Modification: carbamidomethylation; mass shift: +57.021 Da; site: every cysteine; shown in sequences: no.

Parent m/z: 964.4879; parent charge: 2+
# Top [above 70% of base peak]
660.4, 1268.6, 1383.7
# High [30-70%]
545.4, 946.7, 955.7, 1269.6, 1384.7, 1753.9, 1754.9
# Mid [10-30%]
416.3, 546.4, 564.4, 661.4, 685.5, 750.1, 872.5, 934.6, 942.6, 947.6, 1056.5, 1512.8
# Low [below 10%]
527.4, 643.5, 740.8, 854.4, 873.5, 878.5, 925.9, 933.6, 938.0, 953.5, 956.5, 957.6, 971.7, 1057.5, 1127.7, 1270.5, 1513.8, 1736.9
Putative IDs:
1. ATQEEIERVPDDELKR (firm, 99%)
Molecular formula: C80H134N24O31
Precursor mass error: -1.8 ppm
Intensity explained: 87%
Bonds covered: 10 of 15
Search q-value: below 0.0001
Order not shown by the fragments: A1-T2, Q3-E4, I6-E7, P10-D11, L14-K15
Marked peaks:
1268.6: b11
660.4: y5
1383.7: b12
955.7: parent-H2O++
545.4: y4
1269.6: b11 iso1
1753.9: b15
1384.7: b12 iso1
1754.9: b15 iso1
750.1: y12++
872.5: y7
661.4: y5 iso1
564.4: y9++
1056.5: b9
416.3: y3
685.5: y11++
1512.8: b13
546.4: y4 iso1
854.4: y7-H2O
1057.5: b9 iso1
527.4: y4-H2O
953.5: y8-H2O
1127.7: y9
1513.8: b13 iso1
873.5: y7 iso1
971.7: y8
1736.9: b15-NH3
878.5: y14++
643.5: y5-NH3
740.8: y12-H2O++

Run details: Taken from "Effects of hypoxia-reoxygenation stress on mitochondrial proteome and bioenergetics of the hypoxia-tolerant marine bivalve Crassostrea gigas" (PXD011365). Derived from Magallana gigas. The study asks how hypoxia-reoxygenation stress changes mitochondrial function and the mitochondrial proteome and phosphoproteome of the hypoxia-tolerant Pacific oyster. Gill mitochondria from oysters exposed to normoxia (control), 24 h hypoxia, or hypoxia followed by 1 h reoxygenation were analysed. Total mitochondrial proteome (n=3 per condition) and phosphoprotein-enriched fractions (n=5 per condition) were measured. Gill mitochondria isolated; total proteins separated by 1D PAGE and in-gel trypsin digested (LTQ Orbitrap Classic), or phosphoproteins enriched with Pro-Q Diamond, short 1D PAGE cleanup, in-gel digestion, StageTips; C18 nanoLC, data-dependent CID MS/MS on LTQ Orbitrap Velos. Experimental condition: material: gill mitochondria; extract: phosphoprotein-enriched mitochondrial proteins. The proteins had been digested by trypsin. Fragments were measured at unit resolution, so match them within 0.5 m/z.